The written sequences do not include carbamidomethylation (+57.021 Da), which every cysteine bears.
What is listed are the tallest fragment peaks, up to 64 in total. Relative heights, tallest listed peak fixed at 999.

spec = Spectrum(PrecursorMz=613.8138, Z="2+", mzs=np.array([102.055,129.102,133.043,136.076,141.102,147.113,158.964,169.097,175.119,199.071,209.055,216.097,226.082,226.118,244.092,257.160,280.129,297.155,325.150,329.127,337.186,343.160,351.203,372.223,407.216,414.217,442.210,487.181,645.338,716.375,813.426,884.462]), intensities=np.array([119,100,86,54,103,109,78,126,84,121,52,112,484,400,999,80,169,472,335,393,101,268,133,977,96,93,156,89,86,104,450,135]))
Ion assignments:
y1 147.11
y3 372.22
y5 645.34
y6 716.38
y7 813.43
y7^2+ 407.22
y8 884.46
b2 244.09
b3 343.16
y1-H2O 129.10
y2-H2O 257.16
b2-H2O 226.08
b3-H2O 325.15
a1 102.06
a2 216.10
AP-CO internal 141.10
AP internal 169.10
PQ internal 226.12
PAC internal 329.13
PACL internal 442.21
imm C(cam) 133.04
Peptide call: ENVAPACLPQK
Reliability: 0.99
Mods: only the fixed ones
Chemical formula: C52H87N15O17S
Monoisotopic mass: 1225.6125 Da
Precursor mass error: +0.4 ppm
Order taken from the database: E1-N2, C7-L8, P9-Q10

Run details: In terms of species, the sample is from Rattus norvegicus. Sample details: method: nanoLC-MS/MS, data-dependent acquisition, label-free. Proteins were subjected to digestion with trypsin.